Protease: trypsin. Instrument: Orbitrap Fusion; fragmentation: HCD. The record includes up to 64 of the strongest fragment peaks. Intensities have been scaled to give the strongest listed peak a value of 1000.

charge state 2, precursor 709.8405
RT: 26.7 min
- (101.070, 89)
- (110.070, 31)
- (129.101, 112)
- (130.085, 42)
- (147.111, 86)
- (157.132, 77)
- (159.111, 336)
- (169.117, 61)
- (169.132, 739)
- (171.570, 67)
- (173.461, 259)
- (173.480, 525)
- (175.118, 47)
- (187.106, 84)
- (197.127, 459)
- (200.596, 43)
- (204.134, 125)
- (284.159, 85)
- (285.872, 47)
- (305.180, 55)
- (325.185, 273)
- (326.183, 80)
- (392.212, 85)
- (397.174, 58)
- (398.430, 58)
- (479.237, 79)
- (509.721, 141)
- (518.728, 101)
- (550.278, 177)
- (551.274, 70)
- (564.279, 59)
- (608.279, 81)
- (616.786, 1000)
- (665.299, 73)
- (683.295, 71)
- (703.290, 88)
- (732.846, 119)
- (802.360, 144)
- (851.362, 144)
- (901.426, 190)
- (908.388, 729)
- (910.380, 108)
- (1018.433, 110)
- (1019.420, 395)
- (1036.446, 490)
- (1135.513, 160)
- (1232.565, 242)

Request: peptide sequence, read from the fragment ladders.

The precursor at m/z 709.8405 with charge 2+ has a neutral mass of 1417.666 Da.

The y ions, taken from the C-terminus, build up from water plus a proton (19.018):
y1 147.111: +128.093 = K
y2 204.134: +57.023 = G
y3 305.180: +101.046 = T
y4 392.212: +87.032 = S
y5 479.237: +87.025 = S
y6 550.278: +71.041 = A
y7 665.299: +115.021 = D
y(n) 851.362: +186.063 = a gap that may be W, or A + D, or E + G (this step gives no order)
y(n) 908.388: +57.026 = G
y(n) 1036.446: +128.058 = Q
y(n) 1135.513: +99.067 = V
y(n) 1232.565: +97.052 = P
Remaining mass between the last y ion and MH+: 186.11 = a gap that may be S + V (this step gives no order)

b ladder (N-terminus first), start = proton (1.007):
b(n) 187.106: +186.099 = a gap that may be W, or S + V (this step gives no order)
b(n) 284.159: +97.053 = P

Combined: <186.099>PVQG<186.063>DASSTGK. These steps give only the mass of each gap.

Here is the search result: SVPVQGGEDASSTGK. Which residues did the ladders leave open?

The gap of 186.099 is SV, calculated 186.100.
The gap of 186.063 is GE, calculated 186.064.
Total: 1417.669 Da calculated, 1417.666 Da from the precursor.

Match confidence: high
Interpreted peaks:
m/z 616.79: y13(2+)
m/z 169.13: internal-VP-CO
m/z 908.39: y10
m/z 1036.45: y11
m/z 197.13: internal-VP
m/z 1019.42: y11-NH3
m/z 159.11: a2
m/z 325.19: internal-PVQ
m/z 1232.57: y13
m/z 550.28: y6
m/z 1135.51: y12
m/z 851.36: y9
m/z 509.72: y11-H2O(2+)
m/z 204.13: y2
m/z 129.10: y1-H2O
m/z 1018.43: y11-H2O
m/z 518.73: y11(2+)
m/z 101.07: immonium Q
m/z 147.11: y1
m/z 392.21: y4
m/z 284.16: b3
m/z 187.11: b2
m/z 608.28: y13-NH3(2+)
m/z 479.24: y5
m/z 665.30: y7
m/z 551.27: b6-NH3
m/z 305.18: y3
m/z 130.09: y1-NH3